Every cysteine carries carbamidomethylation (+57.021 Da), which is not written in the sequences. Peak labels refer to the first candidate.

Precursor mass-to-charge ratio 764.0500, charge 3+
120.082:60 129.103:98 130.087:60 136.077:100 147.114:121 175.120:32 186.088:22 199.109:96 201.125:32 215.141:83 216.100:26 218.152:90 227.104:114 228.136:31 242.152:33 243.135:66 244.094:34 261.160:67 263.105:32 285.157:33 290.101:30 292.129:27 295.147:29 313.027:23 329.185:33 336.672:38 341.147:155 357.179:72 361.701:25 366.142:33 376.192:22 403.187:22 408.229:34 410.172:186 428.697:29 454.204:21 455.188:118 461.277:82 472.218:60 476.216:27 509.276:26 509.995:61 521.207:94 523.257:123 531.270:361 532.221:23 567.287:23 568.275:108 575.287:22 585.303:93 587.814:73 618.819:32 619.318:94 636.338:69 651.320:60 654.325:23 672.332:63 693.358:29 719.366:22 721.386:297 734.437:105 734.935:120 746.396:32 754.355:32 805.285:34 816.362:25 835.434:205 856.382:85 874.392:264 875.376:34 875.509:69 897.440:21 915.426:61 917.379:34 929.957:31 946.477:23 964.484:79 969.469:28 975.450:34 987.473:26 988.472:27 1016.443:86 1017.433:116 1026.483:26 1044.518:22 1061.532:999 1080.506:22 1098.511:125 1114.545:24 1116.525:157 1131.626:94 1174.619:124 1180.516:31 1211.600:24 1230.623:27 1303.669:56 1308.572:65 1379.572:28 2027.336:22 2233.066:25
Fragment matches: 147.114 y1, 461.277 y4, 721.386 y6, 835.434 y7, 964.484 y8, 1061.532 y9, 531.270 y9^2, 1174.619 y10, 587.814 y10^2, 1303.669 y11, 186.088 b2, 472.218 b6, 585.303 b7, 672.332 b8, 874.392 b10, 987.473 b11, 1116.525 b12, 129.103 y1-H2O, 130.087 y1-NH3, 946.477 y8-H2O, 1044.518 y9-NH3, 454.204 b6-H2O, 455.188 b6-NH3, 567.287 b7-H2O, 568.275 b7-NH3, 654.325 b8-H2O, 856.382 b10-H2O, 969.469 b11-H2O, 1098.511 b12-H2O, 1211.600 b13-H2O, 199.109 internal-PE-CO, 201.125 internal-LS, 215.141 internal-LE-CO, 216.100 internal-SQ, 227.104 internal-PE, 228.136 internal-QV, 242.152 internal-GAL, 243.135 internal-LE, 244.094 internal-EN, 290.101 internal-SSD, 329.185 internal-SGAL, 341.147 internal-PEN, 403.187 internal-LSSD, 476.216 internal-PYSQ, 575.287 internal-PYSQV, 136.077 immonium Y, 988.472 b11 M+1
Leading candidate: QGASGALSSDLELPENPYSQVK
How sure: confident
Theoretical neutral mass: 2289.1125 Da; Precursor mass error: +6.8 ppm; Intensity explained: 64%; Backbone bonds with an ion: 13 of 21; Protein: Cingulin (CGN, Q9P2M7); Protein's organism: Homo sapiens

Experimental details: The analysed material came from Homo sapiens. Fragment ions were generated by HCD.